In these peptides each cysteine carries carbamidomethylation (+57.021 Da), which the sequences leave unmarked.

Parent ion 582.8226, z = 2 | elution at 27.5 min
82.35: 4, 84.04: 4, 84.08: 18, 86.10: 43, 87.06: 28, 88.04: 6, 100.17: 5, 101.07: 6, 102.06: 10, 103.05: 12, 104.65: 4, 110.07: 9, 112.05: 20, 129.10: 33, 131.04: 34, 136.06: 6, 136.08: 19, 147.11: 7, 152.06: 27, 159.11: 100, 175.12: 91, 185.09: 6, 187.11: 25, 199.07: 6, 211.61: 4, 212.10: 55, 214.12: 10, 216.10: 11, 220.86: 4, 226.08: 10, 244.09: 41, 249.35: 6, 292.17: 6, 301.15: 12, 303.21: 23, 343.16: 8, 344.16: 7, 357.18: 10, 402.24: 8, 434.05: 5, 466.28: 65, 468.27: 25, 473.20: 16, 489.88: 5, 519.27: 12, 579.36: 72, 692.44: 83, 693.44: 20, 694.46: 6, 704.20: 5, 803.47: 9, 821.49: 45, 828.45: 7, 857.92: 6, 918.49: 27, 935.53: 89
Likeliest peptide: (carb)-SVNELIYKR [firm]
Formula: C51H85N15O16
Matched intensity: 70%
Species: Homo sapiens
Assignments: 84.04 = E-18 immonium | 84.08 = K-17 immonium | 86.10 = L/I immonium | 87.06 = N immonium | 102.06 = E immonium | 103.05 = a1 | 131.04 = b1 | 136.08 = Y immonium | 175.12 = y1 | 212.10 = b2-18 | 214.12 = internal VN | 216.10 = internal NE-28 | 226.08 = internal NE-18 | 244.09 = internal NE | 292.17 = internal YK | 303.21 = y2 | 343.16 = internal VNE | 344.16 = b3 | 357.18 = internal NEL | 402.24 = y6-18(2+) | 466.28 = y3 | 468.27 = y7(2+) | 473.20 = b4 | 579.36 = y4 | 692.44 = y5 | 821.49 = y6 | 918.49 = y7-17 | 935.53 = y7

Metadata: The material is from Homo sapiens. Proteolysis: trypsin. The data were collected using HCD fragmentation.